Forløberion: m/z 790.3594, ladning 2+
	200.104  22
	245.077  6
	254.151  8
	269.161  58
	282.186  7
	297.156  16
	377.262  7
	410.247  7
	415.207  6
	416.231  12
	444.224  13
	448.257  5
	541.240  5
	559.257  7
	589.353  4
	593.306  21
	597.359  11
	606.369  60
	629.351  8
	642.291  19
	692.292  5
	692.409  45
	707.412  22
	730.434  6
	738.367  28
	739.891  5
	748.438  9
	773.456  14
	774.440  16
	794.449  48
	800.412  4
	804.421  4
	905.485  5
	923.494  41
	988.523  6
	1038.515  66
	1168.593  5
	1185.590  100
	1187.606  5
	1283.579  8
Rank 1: GS[Phospho]GIFDESTPVQTR[Label:13C(6)]
Conf.: 0.99
Next best: none found
Modifications: phosphorylation on S2 and a heavy SILAC label on R14; Monoisotopic mass: 1578.7022 Da; Mass error: +1.3 ppm; Intensity explained: 54%; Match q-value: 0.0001; From protein: Jupiter microtubule associated homolog 2 (JPT2, Q9H910); Residues: 68-81; Protein's organism: Homo sapiens
Annotation: y10 = 1185.590, y9 = 1038.515, y5 = 606.369, y7 = 794.449, y8 = 923.494, y6 = 707.412, b4-H3PO4 = 297.156, b5-H3PO4 = 444.224, y3 = 410.247, b6-H3PO4 = 559.257, y2 = 282.186, int(DE) = 245.077, y8-H2O = 905.485

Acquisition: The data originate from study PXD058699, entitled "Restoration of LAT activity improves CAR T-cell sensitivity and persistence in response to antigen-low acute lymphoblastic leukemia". Sampled organism(s): Homo sapiens. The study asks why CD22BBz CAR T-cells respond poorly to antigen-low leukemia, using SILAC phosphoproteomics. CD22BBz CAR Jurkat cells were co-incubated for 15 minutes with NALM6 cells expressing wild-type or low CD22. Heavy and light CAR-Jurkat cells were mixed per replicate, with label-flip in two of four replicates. Digestion protease: trypsin. For these measurements the instrument was Q Exactive HF-X. Processing: isotope clusters collapsed and converted to charge 1; other peaks left as measured.